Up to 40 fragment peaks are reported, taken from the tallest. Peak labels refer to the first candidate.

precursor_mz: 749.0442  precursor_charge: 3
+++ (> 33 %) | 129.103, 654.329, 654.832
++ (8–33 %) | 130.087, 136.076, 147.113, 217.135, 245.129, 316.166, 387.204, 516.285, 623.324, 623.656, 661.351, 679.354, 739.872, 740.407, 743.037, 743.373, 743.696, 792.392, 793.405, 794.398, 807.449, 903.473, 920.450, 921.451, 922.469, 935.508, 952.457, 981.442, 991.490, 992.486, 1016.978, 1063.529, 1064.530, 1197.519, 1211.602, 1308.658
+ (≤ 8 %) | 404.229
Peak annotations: 516.285 [y4], 679.354 [y5 +Y], 807.449 [y6 +K], 404.229 [y6++], 935.508 [y7 +Q], 245.129 [b2 +ML], 981.442 [b8], 1197.519 [b10 +SE], 992.486 [y16-NH3++], 217.135 [a2], 743.037 [precursor-H2O+++], 743.373 [precursor-NH3+++], 136.076 [immonium Y]
Top candidate: MLSRNESYSELQKYVQNR (prob. 0.90)
PTMs: none; Precursor error: +6.7 ppm; Cleavages seen: 7 of 17; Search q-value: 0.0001; Protein: HD/PDEase domain protein (DEACI_0302, A0A8S0XAC0); Protein's organism: Acididesulfobacillus acetoxydans; Neutral mass: 2244.111 Da; Stretches of unproven order: M1-L2, S3-Y8, S9-E10, V15-R18

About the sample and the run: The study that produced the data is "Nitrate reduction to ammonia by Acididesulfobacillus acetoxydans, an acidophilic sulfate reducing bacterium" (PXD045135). Organism(s): Acididesulfobacillus acetoxydans. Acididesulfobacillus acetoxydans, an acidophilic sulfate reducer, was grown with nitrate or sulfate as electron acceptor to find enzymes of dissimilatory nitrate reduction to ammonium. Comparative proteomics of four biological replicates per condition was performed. The sample: strain: DSM 29876; material: cells; medium: anoxic basal medium with glycerol and yeast extract; time: mid-exponential phase; treatment: sulfate as electron acceptor (20 mM sulfate). Digest: trypsin. The spectra come from Orbitrap Exploris 480, and fragmentation was by HCD.